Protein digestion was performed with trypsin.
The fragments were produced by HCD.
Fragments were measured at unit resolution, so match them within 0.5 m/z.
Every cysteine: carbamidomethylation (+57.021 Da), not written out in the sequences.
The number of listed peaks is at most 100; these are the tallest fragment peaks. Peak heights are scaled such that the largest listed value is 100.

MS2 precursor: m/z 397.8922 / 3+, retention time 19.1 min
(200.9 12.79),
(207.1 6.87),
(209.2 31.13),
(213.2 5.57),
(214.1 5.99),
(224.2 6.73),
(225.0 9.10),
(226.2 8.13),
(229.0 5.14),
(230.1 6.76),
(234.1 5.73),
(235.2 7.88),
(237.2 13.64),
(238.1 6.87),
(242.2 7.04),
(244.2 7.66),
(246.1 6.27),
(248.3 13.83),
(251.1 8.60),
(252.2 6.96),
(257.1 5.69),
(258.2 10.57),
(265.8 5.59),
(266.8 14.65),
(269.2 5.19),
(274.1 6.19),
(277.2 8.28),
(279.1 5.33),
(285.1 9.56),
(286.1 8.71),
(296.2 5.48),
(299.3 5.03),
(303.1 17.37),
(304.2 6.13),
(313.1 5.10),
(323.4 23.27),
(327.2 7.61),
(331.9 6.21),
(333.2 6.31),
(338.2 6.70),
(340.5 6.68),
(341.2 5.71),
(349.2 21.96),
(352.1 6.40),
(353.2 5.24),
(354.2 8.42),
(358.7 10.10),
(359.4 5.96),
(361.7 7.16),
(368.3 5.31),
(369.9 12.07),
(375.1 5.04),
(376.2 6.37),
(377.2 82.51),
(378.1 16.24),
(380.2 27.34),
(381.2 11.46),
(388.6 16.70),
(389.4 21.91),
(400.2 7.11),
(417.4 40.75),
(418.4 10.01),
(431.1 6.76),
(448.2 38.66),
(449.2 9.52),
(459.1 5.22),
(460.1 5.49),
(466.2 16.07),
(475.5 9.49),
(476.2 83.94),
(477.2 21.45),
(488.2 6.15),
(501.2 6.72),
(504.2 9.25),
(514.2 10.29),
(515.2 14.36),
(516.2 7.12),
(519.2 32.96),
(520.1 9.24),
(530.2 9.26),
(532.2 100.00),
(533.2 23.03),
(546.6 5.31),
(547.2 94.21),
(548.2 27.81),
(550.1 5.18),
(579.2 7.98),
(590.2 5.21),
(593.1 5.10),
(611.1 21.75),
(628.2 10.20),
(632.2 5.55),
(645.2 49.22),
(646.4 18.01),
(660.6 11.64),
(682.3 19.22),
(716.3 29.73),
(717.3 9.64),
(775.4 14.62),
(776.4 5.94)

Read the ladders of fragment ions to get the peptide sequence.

A precursor at m/z 397.8922 with charge 3+ means a neutral mass of 1190.655 Da.

y series from the C-terminal end, starting value H2O + H+ (19.018):
y2 303.1: +284.1 = a gap (could be F + H, or H + M(+15.99), or K/Q + R, in either order)
y3 417.4: +114.3 = N
y4 532.2: +114.8 = D
y5 645.2: +113.0 = L/I
y6 716.3: +71.1 = A
MH+ exceeds the last y ion by 475.4, corresponding to residues left unassigned

We read the b series from the N-terminus, starting from a proton (1.007):
b2 214.1: +213.1 = a gap (could be G + R, or N + V, in either order)
b3 377.2: +163.1 = Y
b4 476.2: +99.0 = V
b5 547.2: +71.0 = A
b7 775.4: +228.2 = a gap (could be D + L/I, or E + V, or M + P, or N + N, in either order)
Difference between MH+ less water and the last b ion: 398.3 = residues left unassigned

These steps get as far as (213.1 Da)YVALDN(284.1 Da), leaving the gaps open. Each L may be isoleucine.

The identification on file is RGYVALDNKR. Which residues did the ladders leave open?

213.1 Da is RG, whose residues add up to 213.123.
284.1 Da is KR, whose residues add up to 284.196.
Peptide mass: 1190.652 Da (calculated).

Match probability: 99%
Peak identities:
303.1: y2 +KR
417.4: y3 +N
209.2: y3++
532.2: y4 +D
645.2: y5 +L
323.4: y5++
716.3: y6 +A
358.7: y6++
214.1: b2 +RG
377.2: b3 +Y
476.2: b4 +V
547.2: b5 +A
274.1: b5++
775.4: b7 +LD
285.1: y2-H2O
514.2: y4-H2O
515.2: y4-NH3
459.1: b4-NH3
349.2: a3
448.2: a4
378.1: b3 13C
418.4: y3 13C
477.2: b4 13C
533.2: y4 13C
548.2: b5 13C
646.4: y5 13C
717.3: y6 13C
776.4: b7 13C